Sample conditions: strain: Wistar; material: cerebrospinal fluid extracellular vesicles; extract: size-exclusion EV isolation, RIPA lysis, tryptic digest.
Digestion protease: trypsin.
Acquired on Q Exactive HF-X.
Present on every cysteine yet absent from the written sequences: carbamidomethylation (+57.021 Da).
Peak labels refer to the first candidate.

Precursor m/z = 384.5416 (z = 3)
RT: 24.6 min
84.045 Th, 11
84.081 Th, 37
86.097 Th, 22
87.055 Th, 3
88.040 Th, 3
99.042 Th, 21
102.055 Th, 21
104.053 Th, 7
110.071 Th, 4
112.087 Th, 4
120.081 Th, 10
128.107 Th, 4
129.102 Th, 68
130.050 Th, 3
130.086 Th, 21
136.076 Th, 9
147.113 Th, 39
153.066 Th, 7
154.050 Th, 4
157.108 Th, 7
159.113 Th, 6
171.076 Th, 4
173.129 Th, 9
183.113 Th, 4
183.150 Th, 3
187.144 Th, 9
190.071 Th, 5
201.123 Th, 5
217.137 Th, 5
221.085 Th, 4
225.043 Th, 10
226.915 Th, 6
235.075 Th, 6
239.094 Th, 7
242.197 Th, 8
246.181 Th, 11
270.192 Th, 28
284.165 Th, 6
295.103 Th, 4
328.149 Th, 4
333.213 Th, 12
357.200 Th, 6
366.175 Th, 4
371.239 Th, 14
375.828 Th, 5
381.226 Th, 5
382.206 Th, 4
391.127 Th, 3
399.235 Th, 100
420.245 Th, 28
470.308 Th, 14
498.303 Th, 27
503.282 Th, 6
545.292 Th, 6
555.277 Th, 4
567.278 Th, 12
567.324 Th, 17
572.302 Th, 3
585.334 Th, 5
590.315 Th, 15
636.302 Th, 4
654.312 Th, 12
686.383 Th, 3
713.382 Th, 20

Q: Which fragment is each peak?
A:
y1 +K: 147.113
y2 +V: 246.181
y3 +S: 333.213
y4 +S: 420.245
y5 +M(+15.99): 567.278
y6 +S: 654.312
b2 +RI: 270.192
b3 +E: 399.235
b4 +V: 498.303
b5 +S: 585.334
y1-H2O: 129.102
y1-NH3: 130.086
y5-CH4SO: 503.282
y6-CH4SO: 590.315
y6-H2O: 636.302
b3-H2O: 381.226
b3-NH3: 382.206
b5-H2O: 567.324
b5-H2O++: 284.165
a2: 242.197
a3: 371.239
a4: 470.308
int SM(+15.99): 235.075
immonium E-H2O: 84.045
immonium K-NH3: 84.081
immonium L/I: 86.097
immonium E: 102.055
immonium M: 104.053
immonium R-NH3: 112.087

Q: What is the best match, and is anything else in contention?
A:
- RIEVSM(+15.99)SSVK (prob. 99%)

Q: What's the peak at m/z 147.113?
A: The peak at m/z 147.113 comes from y1, that is, the last residue (K), charge 1+.

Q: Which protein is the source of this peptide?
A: Galectin-3-binding protein (Lgals3bp, O70513), residues 216 to 225.

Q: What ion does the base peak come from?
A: The signal at m/z 399.235 corresponds to b3, namely the first 3 residues (RIE), charge 1+.

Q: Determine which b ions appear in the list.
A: b2, b3, b4 and b5.